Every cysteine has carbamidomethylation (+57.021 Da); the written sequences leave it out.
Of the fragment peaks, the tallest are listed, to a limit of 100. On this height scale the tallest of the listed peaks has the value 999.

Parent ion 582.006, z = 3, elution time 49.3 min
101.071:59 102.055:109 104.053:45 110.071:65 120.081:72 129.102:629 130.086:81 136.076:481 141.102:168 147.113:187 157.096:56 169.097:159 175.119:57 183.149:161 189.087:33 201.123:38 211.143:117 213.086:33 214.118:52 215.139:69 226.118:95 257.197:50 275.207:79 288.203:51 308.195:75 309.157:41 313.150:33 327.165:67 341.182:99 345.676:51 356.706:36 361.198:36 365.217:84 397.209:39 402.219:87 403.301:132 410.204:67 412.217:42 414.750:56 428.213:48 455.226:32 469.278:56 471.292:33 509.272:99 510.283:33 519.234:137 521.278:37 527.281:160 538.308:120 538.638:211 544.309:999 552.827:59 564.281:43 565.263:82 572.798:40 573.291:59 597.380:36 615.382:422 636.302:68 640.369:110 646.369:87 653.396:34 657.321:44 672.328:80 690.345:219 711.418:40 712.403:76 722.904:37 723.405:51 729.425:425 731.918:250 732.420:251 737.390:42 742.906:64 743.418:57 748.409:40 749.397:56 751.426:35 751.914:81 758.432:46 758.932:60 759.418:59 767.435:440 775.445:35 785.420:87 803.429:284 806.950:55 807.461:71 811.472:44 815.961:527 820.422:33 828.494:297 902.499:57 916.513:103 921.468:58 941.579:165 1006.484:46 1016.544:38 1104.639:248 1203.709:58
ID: IPAGTTVYLVNPDKKK (0.99)
Modifications: none; Molecular formula: C80H134N20O23; Matched intensity: 72%; Backbone bonds with an ion: 12 of 15; Precursor neutral mass: 1742.996 Da; Order taken from the database: G4-T6, P12-D13
Labelled peaks: y1-18 129.10 | y1-17 130.09 | immonium Y 136.08 | internal PA-28 141.10 | y1 147.11 | internal PA 169.10 | a2 183.15 | internal TV 201.12 | b2 211.14 | internal PD 213.09 | internal VN 214.12 | internal PAG 226.12 | y2-18 257.20 | y2 275.21 | y5^2 308.20 | internal PAGT 327.17 | internal PDK 341.18 | y6-17^2 356.71 | y6^2 365.22 | y3 403.30 | y7^2 414.75 | internal PAGTT 428.21 | internal NPDK 455.23 | internal PDKK 469.28 | y8^2 471.29 | internal PAGTTV 527.28 | y9-17^2 544.31 | y9^2 552.83 | y5 615.38 | b7 640.37 | y6-18 711.42 | y6-17 712.40 | y13-18^2 722.90 | y13-17^2 723.41 | y6 729.43 | y13^2 731.92 | y13^2 M+1 732.42 | y14-18^2 758.43 | y14-18^2 M+1 758.93 | y14^2 767.44 | b8-18 785.42 | b8 803.43 | y15-18^2 806.95 | y7-17 811.47 | y15^2 815.96 | y7 828.49 | b9 916.51 | y8 941.58 | y9 1104.64 | y10 1203.71

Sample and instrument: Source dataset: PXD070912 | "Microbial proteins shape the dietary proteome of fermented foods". Sample details: material: tempeh; extract: SDS lysate, S-Trap tryptic peptides. Digestion enzyme: trypsin. Precursors were fragmented using HCD; instrument: Orbitrap Exploris 480.